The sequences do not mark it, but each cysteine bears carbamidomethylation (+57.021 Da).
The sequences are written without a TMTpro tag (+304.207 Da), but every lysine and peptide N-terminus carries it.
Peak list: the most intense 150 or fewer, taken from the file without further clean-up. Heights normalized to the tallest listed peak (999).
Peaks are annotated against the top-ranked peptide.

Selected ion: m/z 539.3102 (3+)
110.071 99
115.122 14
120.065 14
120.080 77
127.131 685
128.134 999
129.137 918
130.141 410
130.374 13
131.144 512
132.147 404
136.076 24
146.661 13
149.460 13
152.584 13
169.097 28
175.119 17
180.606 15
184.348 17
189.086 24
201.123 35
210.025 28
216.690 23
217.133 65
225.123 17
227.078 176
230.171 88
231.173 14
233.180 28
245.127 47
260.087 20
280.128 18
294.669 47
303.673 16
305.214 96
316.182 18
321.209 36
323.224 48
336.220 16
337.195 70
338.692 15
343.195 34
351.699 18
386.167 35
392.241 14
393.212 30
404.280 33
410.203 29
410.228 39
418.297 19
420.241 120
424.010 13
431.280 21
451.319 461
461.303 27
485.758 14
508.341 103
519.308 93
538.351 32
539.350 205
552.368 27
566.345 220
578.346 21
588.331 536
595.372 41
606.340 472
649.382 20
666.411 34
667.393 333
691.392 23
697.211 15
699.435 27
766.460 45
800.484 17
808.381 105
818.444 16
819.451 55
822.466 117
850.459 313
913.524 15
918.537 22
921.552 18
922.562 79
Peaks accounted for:
451.319: y1 +K
566.345: y2 +D
667.393: y3 +T
766.460: y4 +V
913.524: y5 +F
420.241: b1 +D
519.308: b2 +V
606.340: b3 +S
850.459: b5 +PF
649.382: y3-18
588.331: b3-18
392.241: a1
578.346: a3
822.466: a5
201.123: int VT
217.133: int PF-28
245.127: int PF
120.080: F immonium
305.214: whole tag
127.131: reporter
128.134: reporter
129.137: reporter
130.141: reporter
131.144: reporter
132.147: reporter
Assignment: DVSPFVTDK
Posterior probability: 99%
PTMs: only the fixed ones | Monoisotopic mass: 1614.9114 Da | Cleavages seen: 8 of 8 | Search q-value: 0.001 | Order taken from the database: none

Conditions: The protease here was trypsin. Instrument = Orbitrap Exploris 480. Peaks come from MaxQuant's processed lists, in which most multiply charged fragments are given as 1+.